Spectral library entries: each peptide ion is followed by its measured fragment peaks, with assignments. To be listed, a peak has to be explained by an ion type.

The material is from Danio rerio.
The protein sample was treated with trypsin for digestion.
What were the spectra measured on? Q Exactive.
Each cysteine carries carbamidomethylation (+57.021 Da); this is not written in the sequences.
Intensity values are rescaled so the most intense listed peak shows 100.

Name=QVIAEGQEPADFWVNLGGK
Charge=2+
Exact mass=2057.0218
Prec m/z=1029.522
147.112, 18% <y1>
159.091, 15% <imm. W>
187.107, 11% <y2-NH3>
200.139, 53% <a2>
201.086, 16% <int. AE>
204.133, 11% <y2>
210.123, 17% <b2-H2O>
227.102, 14% <int. EP>
228.134, 58% <b2>
258.108, 15% <int. QE>
261.155, 32% <y3>
284.123, 11% <int. PAD>
314.170, 9% <int. IAE>
323.206, 13% <b3-H2O>
324.191, 29% <b3-NH3>
341.218, 26% <b3>
374.239, 21% <y4>
394.243, 9% <b4-H2O>
395.228, 19% <b4-NH3>
412.254, 12% <b4>
471.253, 10% <y5-NH3>
488.283, 51% <y5>
587.351, 38% <y6>
617.271, 14% <int. PADFW>
716.338, 14% <int. PADFWV>
773.429, 22% <y7>
837.406, 14% <b8-H2O>
838.386, 10% <b8-NH3>
855.427, 10% <b8>
920.494, 29% <y8>
1020.509, 10% <p-H2O(2+)>
1035.526, 10% <y9>
1203.612, 100% <y11>
1314.638, 10% <y12-H2O>
1315.628, 10% <y12-NH3>
1332.641, 18% <y12>
1443.684, 9% <y13-NH3>
1444.696, 10% <y13-NH3 iso1>
1517.738, 35% <y14>
1646.780, 18% <y15>
1717.812, 21% <y16>
ID confidence: 0.99

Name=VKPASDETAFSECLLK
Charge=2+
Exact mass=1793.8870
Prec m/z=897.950
129.102, 100% <y1-H2O>
130.086, 7% <y1-NH3>
147.113, 16% <y1>
211.143, 5% <b2-NH3>
228.170, 7% <b2>
256.129, 7% <int. PAS>
260.196, 14% <y2>
371.153, 13% <int. PASD>
373.277, 5% <y3>
500.196, 9% <int. PASDE>
533.306, 9% <y4>
601.243, 5% <int. PASDET>
749.387, 19% <y6>
775.363, 14% <y14-H2O(2+)>
775.870, 14% <y14-H2O(2+) iso1>
784.370, 51% <y14(2+)>
848.427, 6% <y15(2+)>
967.490, 14% <y8>
1046.516, 8% <b10>
1068.539, 19% <y9>
1197.580, 10% <y10>
1399.646, 20% <y12>
1470.658, 12% <y13>
1567.730, 35% <y14>
ID confidence: 0.99